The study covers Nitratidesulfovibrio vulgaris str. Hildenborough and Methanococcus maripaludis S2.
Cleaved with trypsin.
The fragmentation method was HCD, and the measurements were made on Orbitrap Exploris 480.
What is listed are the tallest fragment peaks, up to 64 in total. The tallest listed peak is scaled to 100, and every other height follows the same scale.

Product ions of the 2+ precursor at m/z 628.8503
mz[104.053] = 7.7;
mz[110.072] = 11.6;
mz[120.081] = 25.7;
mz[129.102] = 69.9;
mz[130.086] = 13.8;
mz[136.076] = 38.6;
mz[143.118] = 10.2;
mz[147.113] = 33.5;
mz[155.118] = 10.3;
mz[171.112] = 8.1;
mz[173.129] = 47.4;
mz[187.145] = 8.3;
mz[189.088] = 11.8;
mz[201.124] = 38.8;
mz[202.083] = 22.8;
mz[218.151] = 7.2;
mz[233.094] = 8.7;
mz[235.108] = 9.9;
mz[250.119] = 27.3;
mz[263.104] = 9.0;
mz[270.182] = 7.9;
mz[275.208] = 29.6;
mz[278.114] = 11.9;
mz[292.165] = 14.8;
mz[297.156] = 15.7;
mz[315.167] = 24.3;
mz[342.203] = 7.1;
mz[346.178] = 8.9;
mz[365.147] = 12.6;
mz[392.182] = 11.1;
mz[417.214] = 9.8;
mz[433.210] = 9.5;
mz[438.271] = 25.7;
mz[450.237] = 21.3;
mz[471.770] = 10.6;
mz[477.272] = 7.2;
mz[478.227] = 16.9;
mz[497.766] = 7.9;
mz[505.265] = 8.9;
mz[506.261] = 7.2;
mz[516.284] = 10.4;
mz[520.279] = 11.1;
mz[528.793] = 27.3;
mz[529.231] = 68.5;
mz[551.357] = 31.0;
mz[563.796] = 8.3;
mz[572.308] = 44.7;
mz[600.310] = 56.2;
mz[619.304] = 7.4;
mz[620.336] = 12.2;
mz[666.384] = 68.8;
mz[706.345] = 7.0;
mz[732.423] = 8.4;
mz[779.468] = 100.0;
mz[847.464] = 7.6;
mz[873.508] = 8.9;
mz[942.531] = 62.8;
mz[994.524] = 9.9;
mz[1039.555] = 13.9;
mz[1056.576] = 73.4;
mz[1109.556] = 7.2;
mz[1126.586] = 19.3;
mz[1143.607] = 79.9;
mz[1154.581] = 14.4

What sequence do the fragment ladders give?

The 2+ precursor at m/z 628.8503 corresponds to a neutral mass of 1255.686 Da.

y series, C-terminal residue first, counted from water plus a proton (19.018):
y1 147.113: +128.095 = K
y2 275.208: +128.095 = K
y3 438.271: +163.063 = Y
y4 551.357: +113.086 = L/I
y5 666.384: +115.027 = D
y6 779.468: +113.084 = L/I
y7 942.531: +163.063 = Y
y8 1056.576: +114.045 = N
y9 1143.607: +87.031 = S
Spacing between the final y ion and MH+: 113.09 = L/I

Beginning at a proton (1.007), read the b ions from the N-terminus:
b2 201.124: +200.117 = a gap that fits L/I + S, or T + V (order open)
b3 315.167: +114.043 = N
b4 478.227: +163.060 = Y
b6 706.345: +228.118 = a gap that fits D + L/I, or E + V (order open)

The peptide matched here is LSNYIDLYKK; its mass is calculated as 1255.681 Da. Telling L from I takes more than these masses.

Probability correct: 99%
Peak assignments: y1-H2O at 129.102 | y1-NH3 at 130.086 | immonium Y at 136.076 | y1 at 147.113 | a2 at 173.129 | b2 at 201.124 | int(SN) at 202.083 | int(NY-CO) at 250.119 | y2 at 275.208 | int(NY) at 278.114 | int(YK) at 292.165 | b3-H2O at 297.156 | b3 at 315.167 | int(IDL) at 342.203 | int(SNY) at 365.147 | int(YID) at 392.182 | y3 at 438.271 | a4 at 450.237 | y7^2 at 471.770 | b4 at 478.227 | int(YIDL) at 505.265 | y8-NH3^2 at 520.279 | y8^2 at 528.793 | y4 at 551.357 | y9-NH3^2 at 563.796 | y9^2 at 572.308 | p-NH3^2 at 620.336 | y5 at 666.384 | b6 at 706.345 | y6 at 779.468 | y7 at 942.531 | y8-NH3 at 1039.555 | y8 at 1056.576 | y9-NH3 at 1126.586 | y9 at 1143.607